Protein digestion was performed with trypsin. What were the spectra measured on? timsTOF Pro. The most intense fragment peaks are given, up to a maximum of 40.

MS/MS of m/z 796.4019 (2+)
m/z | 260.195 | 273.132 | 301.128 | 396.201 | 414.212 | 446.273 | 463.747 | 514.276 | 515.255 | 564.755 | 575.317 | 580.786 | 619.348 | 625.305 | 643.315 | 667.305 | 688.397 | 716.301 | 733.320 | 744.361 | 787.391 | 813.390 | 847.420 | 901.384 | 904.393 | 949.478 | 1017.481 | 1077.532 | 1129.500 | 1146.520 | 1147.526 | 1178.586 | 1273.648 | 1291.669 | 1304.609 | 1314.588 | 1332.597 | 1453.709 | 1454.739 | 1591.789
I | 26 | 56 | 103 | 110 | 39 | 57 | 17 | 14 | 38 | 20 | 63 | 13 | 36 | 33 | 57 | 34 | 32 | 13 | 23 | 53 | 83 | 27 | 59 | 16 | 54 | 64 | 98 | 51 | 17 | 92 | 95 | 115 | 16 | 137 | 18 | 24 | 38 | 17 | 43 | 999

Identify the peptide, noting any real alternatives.
1. HYLTQTC(cam)IEWLK - near certain, 99%

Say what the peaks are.
y2 = 260.195; y3 = 446.273; y4 = 575.317; y5 = 688.397; y7 = 949.478; y8 = 1077.532; y9 = 1178.586; y10 = 1291.669; y11 = 1454.739; b2 = 301.128; b3 = 414.212; b4 = 515.255; b5 = 643.315; b6 = 744.361; b7 = 904.393; b8 = 1017.481; b9 = 1146.520; b10 = 1332.597; y9-H2O++ = 580.786; y10-H2O = 1273.648; b3-H2O = 396.201; b5-H2O = 625.305; b9-NH3 = 1129.500; b9-H2O++ = 564.755; b10-H2O = 1314.588; a2 = 273.132; a10 = 1304.609; precursor-H2O++ = 787.391; precursor = 1591.789; b9 isotope = 1147.526

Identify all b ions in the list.
b2, b3, b4, b5, b6, b7, b8, b9 and b10.

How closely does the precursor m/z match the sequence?
The calculated value is m/z 796.4005, and the resulting error is +1.8 ppm.